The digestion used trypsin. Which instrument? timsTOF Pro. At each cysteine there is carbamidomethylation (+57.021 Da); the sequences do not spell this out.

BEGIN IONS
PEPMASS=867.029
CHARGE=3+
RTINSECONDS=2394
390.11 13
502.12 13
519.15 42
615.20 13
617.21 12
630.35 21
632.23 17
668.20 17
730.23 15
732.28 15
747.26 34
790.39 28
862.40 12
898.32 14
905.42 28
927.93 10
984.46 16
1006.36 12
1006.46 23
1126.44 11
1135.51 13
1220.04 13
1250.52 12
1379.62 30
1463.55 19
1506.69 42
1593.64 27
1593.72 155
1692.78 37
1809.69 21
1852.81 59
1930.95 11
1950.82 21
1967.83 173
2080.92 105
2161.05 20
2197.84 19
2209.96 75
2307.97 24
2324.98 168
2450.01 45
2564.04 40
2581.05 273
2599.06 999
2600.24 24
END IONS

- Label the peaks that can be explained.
  y_5 (630.35), y_6 +C (790.39), y_7 +D (905.42), y_8 +T (1006.46), y_9 +E (1135.51), y_10 +D (1250.52), y_12 +QK (1506.69), y_13 +S (1593.72), y_14 +V (1692.78), y_15 +C (1852.81), y_16 +D (1967.83), y_17 +I (2080.92), y_18 +E (2209.96), y_19 +D (2324.98), y_20(2+) +N (1220.04), b_3 +CND (390.11), b_4 +E (519.15), b_5 +I (632.23), b_6 +D (747.26), b_8 +CV (1006.36), b_15 (1809.69), b_18 +CEV (2197.84), y_16-NH3 (1950.82), y_19-NH3 (2307.97), b_4-NH3 (502.12), b_5-NH3 (615.20), b_6-NH3 (730.23), parent (2599.06)

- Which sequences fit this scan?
  CNDEIDCVSQKDETDCEVINR
Estimated confidence: 0.99

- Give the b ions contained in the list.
  b3, b4, b5, b6, b8, b15 and b18.